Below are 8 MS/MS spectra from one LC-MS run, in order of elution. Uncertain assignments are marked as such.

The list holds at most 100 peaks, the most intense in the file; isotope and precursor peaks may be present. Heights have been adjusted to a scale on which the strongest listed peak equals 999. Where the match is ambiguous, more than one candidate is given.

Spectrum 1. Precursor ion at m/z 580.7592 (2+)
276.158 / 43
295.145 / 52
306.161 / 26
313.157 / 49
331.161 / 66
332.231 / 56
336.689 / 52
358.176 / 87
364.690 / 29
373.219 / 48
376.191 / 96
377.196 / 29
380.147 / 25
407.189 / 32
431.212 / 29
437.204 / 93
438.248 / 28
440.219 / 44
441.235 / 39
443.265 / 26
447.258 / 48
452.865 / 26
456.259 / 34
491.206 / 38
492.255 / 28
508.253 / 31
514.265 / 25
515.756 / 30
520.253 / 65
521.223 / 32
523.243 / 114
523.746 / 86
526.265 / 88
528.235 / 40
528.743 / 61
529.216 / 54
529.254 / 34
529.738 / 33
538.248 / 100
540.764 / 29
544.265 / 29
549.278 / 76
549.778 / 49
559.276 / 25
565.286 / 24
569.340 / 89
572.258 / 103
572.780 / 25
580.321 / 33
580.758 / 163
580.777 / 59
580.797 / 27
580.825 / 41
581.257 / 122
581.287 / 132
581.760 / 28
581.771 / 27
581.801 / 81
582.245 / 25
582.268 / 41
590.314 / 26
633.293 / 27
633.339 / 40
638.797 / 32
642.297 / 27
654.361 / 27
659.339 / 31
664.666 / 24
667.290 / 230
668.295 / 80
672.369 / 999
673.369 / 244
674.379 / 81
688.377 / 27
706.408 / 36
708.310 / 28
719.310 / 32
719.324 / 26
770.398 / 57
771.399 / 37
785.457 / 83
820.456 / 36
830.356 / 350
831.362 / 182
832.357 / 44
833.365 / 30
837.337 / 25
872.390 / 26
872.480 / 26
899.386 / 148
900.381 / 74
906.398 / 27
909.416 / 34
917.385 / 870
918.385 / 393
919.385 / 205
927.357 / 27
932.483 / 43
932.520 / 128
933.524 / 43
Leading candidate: DKSYETMMR
Confidence in the match: almost certain, 99%
Fragment assignments: y_2 (306.161), y_3 (437.204), y_4 (538.248), y_5 (667.290), y_6 (830.356), y_7 (917.385), y_8++ (523.243), b_3 (331.161), y_4-NH3 (521.223), y_7-H2O (899.386), b_7-H2O (837.337), precursor++ (580.758), SYE internal (380.147), y_8++ isotope (523.746), y_5 isotope (668.295), y_6 isotope (831.362), y_6 2nd isotope (832.357), y_6 3rd isotope (833.365), y_7-H2O isotope (900.381), y_7 isotope (918.385), y_7 2nd isotope (919.385)

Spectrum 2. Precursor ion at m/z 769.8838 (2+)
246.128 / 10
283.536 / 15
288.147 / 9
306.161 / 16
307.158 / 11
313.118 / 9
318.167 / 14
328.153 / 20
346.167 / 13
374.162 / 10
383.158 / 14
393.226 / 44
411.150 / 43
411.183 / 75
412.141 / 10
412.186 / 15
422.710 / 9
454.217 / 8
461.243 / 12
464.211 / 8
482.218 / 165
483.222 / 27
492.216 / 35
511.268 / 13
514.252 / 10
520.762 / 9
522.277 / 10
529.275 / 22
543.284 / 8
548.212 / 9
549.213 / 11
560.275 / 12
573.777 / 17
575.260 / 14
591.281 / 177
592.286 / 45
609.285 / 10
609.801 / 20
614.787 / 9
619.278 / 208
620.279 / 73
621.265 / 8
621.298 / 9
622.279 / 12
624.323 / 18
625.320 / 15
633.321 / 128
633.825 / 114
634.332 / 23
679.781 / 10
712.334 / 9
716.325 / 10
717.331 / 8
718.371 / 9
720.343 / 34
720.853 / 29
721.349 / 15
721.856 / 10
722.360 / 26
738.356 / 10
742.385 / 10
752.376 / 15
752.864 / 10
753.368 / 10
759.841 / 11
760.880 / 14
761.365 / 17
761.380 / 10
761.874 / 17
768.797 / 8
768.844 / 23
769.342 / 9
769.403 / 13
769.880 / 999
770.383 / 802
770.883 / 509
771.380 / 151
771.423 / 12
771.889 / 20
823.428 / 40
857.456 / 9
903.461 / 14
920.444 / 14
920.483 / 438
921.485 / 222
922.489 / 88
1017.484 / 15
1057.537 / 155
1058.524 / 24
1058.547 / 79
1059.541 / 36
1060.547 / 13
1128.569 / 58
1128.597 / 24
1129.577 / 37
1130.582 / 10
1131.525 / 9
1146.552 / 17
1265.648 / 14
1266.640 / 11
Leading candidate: VC(pam)HAHPTLSEAFR
Confidence in the match: almost certain, 99%
Fragment assignments: y_3 (393.226), y_4 (522.277), y_7 (823.428), y_8 (920.483), y_9 (1057.537), y_9++ (529.275), y_10 (1128.569), y_11 (1265.648), y_11++ (633.321), y_12++ (720.343), b_3 (411.183), b_4 (482.218), b_5 (619.278), b_6 (716.325), b_9 (1017.484), b_10 (1146.552), b_10++ (573.777), b_11++ (609.285), y_5-H2O (591.281), y_8-NH3 (903.461), y_9-NH3++ (520.762), y_11-H2O++ (624.323), b_4-H2O (464.211), a_2 (246.128), precursor-H2O++ (760.880), precursor-NH3++ (761.365), precursor++ (769.880), b_3 isotope (412.186), b_4 isotope (483.222), y_5-H2O isotope (592.286), b_5 isotope (620.279), y_11++ isotope (633.825), b_6 isotope (717.331), precursor-H2O++ isotope (761.380), precursor++ isotope (770.383), precursor++ 2nd isotope (770.883), precursor++ 3rd isotope (771.380), y_8 isotope (921.485), y_8 2nd isotope (922.489), y_9 isotope (1058.547), y_10 isotope (1129.577), y_10 2nd isotope (1130.582)

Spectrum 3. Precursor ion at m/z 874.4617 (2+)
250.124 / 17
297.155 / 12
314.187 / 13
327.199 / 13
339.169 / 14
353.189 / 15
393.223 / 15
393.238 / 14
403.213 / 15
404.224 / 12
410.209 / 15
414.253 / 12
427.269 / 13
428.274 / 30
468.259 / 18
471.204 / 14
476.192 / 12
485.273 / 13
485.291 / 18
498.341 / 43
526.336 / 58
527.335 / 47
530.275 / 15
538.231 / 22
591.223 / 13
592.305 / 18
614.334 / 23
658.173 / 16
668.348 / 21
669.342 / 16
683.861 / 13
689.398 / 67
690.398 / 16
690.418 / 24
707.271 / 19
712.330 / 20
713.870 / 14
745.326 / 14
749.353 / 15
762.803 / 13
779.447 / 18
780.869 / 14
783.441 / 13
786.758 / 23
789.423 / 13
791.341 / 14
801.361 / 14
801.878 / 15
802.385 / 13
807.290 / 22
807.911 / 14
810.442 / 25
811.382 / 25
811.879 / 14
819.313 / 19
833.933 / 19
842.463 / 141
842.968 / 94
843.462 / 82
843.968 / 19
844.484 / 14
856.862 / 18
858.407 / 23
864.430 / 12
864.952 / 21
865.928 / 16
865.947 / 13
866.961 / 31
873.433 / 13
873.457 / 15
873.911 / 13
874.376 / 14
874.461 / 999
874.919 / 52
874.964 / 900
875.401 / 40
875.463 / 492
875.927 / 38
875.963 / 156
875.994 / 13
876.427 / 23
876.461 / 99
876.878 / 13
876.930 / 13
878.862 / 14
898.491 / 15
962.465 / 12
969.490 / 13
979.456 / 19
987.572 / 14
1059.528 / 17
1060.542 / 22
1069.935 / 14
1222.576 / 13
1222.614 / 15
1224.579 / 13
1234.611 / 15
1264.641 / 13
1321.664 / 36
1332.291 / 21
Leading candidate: KGQLVYGQLM(ox)EPVNR
Confidence in the match: almost certain, 99%
Fragment assignments: y_4 (485.291), y_5 (614.334), y_9 (1059.528), y_9++ (530.275), y_10 (1222.576), y_11 (1321.664), b_3 (314.187), b_4 (427.269), b_5 (526.336), b_6 (689.398), b_9 (987.572), y_4-NH3 (468.259), b_3-NH3 (297.155), b_9-H2O++ (485.273), a_5 (498.341), precursor-CH4SO++ (842.463), precursor++ (874.461), b_6 isotope (690.398), precursor-CH4SO++ isotope (842.968), precursor++ isotope (874.964), precursor++ 2nd isotope (875.463), precursor++ 3rd isotope (875.963)

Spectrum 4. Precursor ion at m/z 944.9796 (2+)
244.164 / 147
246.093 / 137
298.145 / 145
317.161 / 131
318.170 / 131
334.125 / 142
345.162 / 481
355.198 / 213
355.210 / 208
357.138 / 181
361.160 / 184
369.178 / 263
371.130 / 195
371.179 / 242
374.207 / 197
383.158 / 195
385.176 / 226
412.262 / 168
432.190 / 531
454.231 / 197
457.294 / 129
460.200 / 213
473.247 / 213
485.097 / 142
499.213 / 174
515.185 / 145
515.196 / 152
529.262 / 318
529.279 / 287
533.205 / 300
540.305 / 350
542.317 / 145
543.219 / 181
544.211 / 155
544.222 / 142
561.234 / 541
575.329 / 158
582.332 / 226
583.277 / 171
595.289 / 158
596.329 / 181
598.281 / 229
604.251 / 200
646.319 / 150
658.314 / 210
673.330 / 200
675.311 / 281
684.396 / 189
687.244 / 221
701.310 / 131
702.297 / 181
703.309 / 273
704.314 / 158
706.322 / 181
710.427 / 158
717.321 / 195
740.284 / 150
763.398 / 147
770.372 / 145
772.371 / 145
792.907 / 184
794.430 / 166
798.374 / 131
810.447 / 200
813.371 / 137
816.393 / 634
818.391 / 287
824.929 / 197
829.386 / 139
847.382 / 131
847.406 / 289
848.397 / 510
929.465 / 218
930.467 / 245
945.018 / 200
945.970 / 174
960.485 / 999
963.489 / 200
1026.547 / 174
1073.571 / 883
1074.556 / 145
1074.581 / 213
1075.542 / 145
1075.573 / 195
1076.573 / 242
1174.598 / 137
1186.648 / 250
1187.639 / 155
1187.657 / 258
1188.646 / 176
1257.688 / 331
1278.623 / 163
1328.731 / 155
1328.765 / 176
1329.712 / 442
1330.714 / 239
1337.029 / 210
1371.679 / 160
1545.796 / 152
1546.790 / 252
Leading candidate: C(pam)AVSEAAIILNSC(pam)VEPK
Confidence in the match: almost certain, 99%
Fragment assignments: y_2 (244.164), y_5 (646.319), y_7 (847.406), y_8 (960.485), y_9 (1073.571), y_10 (1186.648), y_11 (1257.688), y_12 (1328.731), b_2 (246.093), b_3 (345.162), b_4 (432.190), b_5 (561.234), b_7 (703.309), b_8 (816.393), b_9 (929.465), y_3-H2O (355.198), y_7-H2O (829.386), b_5-H2O (543.219), b_8-H2O (798.374), a_3 (317.161), a_7 (675.311), b_7 isotope (704.314), b_9 isotope (930.467), y_9 isotope (1074.581), y_10 isotope (1187.657)

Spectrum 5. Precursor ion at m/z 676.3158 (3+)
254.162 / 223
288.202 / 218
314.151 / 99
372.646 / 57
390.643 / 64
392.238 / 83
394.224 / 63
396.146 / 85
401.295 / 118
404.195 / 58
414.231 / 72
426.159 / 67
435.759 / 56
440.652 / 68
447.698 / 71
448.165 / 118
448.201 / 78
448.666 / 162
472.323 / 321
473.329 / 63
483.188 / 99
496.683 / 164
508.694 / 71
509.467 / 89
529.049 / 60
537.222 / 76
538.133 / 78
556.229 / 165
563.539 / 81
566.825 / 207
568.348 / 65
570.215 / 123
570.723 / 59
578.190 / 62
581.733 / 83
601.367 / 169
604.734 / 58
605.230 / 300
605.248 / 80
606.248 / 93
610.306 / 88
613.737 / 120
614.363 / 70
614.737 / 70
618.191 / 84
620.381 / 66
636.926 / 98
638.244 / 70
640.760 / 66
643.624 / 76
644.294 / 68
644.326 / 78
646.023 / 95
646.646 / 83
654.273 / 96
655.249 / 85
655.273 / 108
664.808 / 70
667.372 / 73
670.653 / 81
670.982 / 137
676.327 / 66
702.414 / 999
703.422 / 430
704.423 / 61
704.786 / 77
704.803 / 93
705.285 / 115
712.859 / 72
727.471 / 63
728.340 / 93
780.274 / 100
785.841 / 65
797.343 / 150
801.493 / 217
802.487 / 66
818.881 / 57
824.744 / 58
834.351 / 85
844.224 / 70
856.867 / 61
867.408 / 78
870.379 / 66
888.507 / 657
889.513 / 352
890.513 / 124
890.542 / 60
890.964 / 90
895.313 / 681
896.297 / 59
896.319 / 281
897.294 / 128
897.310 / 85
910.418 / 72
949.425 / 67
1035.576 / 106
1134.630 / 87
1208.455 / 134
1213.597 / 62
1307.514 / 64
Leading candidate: QMEVM(ox)EM(ox)EVMEARLIR
Confidence in the match: less likely, 30%
Other candidates: QM(ox)EVM(ox)EMEVMEARLIR, less likely, 15%; QM(ox)EVMEM(ox)EVMEARLIR, less likely, 5%
Fragment assignments (first sequence): y_2 (288.202), y_3 (401.295), y_7 (888.507), b_14++ (870.379), y_7-H2O++ (435.759), precursor-NH3+++ (670.653), precursor-NH3+++ isotope (670.982), y_7 isotope (889.513), y_7 2nd isotope (890.513)

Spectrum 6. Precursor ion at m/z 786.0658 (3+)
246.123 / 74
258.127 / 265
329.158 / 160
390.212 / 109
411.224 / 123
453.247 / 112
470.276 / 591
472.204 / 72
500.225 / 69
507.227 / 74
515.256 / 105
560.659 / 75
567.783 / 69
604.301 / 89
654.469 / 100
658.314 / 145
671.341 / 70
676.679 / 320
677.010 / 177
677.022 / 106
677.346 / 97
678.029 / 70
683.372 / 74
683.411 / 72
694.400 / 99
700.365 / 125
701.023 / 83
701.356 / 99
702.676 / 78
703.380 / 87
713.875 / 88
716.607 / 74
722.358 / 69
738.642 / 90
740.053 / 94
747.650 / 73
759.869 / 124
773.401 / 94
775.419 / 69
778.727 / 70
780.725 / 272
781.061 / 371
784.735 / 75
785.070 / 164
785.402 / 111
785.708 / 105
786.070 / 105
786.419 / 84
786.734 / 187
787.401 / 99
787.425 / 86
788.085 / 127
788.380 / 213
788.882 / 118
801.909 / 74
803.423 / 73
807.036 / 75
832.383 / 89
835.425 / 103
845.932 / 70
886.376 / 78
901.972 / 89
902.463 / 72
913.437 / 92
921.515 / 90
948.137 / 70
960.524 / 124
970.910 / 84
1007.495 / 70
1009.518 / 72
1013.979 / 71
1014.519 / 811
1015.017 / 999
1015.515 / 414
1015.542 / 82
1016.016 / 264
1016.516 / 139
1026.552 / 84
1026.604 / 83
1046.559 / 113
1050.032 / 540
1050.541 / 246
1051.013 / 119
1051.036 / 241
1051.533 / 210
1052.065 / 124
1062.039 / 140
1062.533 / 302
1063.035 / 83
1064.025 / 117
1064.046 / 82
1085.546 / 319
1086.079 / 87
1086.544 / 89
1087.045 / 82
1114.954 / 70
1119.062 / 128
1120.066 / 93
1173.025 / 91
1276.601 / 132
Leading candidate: WAAPELLGELHGTFMVVDQSR
Confidence in the match: almost certain, 99%
Fragment assignments: y_3 (390.212), y_5 (604.301), y_6 (703.380), y_11 (1276.601), y_13++ (759.869), y_14++ (788.380), y_18++ (1014.519), y_18+++ (676.679), y_19++ (1050.032), y_20++ (1085.546), b_2 (258.127), b_3 (329.158), APEL internal (411.224), y_18+++ isotope (677.010), y_18+++ 2nd isotope (677.346), y_14++ isotope (788.882), y_18++ isotope (1015.017), y_18++ 2nd isotope (1015.515), y_18++ 3rd isotope (1016.016), y_19++ isotope (1050.541), y_19++ 2nd isotope (1051.036), y_19++ 3rd isotope (1051.533)

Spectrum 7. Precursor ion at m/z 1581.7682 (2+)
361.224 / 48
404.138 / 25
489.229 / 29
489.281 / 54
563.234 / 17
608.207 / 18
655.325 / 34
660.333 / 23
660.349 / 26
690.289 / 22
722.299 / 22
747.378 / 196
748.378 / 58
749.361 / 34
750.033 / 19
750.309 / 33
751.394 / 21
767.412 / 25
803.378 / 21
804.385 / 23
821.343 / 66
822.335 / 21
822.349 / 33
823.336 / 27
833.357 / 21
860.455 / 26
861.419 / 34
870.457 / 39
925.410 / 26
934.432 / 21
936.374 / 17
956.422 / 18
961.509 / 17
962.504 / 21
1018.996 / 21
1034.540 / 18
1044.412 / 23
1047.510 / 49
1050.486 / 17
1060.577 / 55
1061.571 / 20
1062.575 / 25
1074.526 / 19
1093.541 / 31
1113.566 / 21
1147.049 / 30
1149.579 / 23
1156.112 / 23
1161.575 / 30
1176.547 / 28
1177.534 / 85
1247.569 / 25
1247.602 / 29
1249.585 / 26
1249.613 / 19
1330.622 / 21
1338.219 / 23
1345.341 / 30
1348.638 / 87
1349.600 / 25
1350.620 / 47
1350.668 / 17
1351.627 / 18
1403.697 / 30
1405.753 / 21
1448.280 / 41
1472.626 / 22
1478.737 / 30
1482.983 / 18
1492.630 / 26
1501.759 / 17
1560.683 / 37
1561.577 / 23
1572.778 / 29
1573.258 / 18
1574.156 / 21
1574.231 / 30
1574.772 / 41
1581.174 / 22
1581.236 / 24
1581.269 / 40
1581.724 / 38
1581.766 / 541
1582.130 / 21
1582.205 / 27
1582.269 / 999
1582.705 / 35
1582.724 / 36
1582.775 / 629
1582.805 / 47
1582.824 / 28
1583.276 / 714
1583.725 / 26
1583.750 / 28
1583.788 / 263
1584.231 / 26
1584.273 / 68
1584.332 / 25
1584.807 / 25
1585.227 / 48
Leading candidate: MGMEAVMALLEATPDTPAC(pam)VVTLSGNQSVR
Confidence in the match: almost certain, 99%
Fragment assignments: y_3 (361.224), y_4 (489.281), y_6 (660.349), y_7 (747.378), y_8 (860.455), y_9 (961.509), y_10 (1060.577), y_14 (1501.759), b_7 (750.309), b_8 (821.343), b_9 (934.432), b_10 (1047.510), b_11 (1176.547), b_12 (1247.569), b_13 (1348.638), b_15 (1560.683), y_28-H2O++ (1478.737), b_13-H2O (1330.622), precursor-H2O++ (1572.778), precursor++ (1581.766), y_7 isotope (748.378), b_8 isotope (822.349), precursor++ isotope (1582.269), precursor++ 2nd isotope (1582.775), precursor++ 3rd isotope (1583.276)

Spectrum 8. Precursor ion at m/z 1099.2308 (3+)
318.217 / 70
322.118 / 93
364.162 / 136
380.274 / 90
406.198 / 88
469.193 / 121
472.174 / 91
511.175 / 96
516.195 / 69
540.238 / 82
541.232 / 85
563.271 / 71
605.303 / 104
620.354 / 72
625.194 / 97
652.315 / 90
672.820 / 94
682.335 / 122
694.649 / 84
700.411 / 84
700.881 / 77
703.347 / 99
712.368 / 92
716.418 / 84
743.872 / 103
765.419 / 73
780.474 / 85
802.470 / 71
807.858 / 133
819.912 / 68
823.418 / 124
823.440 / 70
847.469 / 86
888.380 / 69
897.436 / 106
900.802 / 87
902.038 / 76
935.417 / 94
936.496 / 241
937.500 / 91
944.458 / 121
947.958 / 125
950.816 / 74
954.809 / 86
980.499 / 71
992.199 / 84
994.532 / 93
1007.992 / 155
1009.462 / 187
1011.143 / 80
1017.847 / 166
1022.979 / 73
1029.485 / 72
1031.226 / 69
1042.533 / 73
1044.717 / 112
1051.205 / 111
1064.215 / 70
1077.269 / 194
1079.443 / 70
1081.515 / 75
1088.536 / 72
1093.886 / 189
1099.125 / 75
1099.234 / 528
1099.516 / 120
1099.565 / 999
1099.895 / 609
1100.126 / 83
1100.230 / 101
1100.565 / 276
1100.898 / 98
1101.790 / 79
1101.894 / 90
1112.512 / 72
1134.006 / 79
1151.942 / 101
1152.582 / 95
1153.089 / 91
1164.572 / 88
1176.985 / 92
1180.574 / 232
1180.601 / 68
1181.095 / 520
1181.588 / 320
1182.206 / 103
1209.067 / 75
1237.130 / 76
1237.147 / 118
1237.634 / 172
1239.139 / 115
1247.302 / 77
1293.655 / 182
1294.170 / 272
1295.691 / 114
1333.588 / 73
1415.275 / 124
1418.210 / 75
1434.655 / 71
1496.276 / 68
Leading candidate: FC(pam)FAGLLIGQTEVDIMSHATQAIFEILEK
Confidence in the match: about even, 60%
Fragment assignments: y_21++ (1180.601), y_22++ (1237.130), y_23++ (1293.655), b_2 (322.118), b_3 (469.193), b_4 (540.238), b_7 (823.418), b_8 (936.496), precursor+++ (1099.234), b_8 isotope (937.500), precursor+++ isotope (1099.565), precursor+++ 2nd isotope (1099.895), precursor+++ 3rd isotope (1100.230), y_22++ isotope (1237.634)

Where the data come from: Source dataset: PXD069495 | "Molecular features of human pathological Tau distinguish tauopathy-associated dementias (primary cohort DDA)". The sample derives from Homo sapiens. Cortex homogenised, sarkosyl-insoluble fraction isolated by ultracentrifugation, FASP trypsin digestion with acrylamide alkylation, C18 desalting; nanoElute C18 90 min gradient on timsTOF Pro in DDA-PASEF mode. Conditions of this sample: material: cerebral cortex; clinical group: chronic traumatic encephalopathy; extract: sarkosyl-insoluble fraction. For digestion, trypsin was used. Spectrometer: timsTOF Pro.